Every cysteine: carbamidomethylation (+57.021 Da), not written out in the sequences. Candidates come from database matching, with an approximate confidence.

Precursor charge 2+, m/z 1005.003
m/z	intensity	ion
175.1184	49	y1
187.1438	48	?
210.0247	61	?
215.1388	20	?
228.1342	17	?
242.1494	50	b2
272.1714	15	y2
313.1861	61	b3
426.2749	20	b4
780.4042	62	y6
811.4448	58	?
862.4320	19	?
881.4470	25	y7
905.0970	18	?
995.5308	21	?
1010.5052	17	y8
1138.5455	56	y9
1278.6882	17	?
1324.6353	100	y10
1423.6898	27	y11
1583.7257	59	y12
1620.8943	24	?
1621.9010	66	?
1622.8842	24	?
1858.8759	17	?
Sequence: LQALCVWQETPYFTPR
Posterior probability: 99%
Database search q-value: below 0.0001 | From protein: Carboxymuconolactone decarboxylase-like domain-containing protein (PA0269, Q9I6M1) | Neutral mass: 2007.991 Da | Order not fixed by the main ion series: L1-Q2, P11-T14

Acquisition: The sample analysed here came from Pseudomonas aeruginosa PAO1. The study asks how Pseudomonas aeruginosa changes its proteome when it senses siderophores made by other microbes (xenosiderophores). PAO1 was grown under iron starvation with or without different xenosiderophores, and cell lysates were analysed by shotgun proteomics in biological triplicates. The sample: strain: PAO1; material: cell lysate; medium: iron-starvation medium. The proteins underwent trypsin digestion. MS instrument: Q Exactive.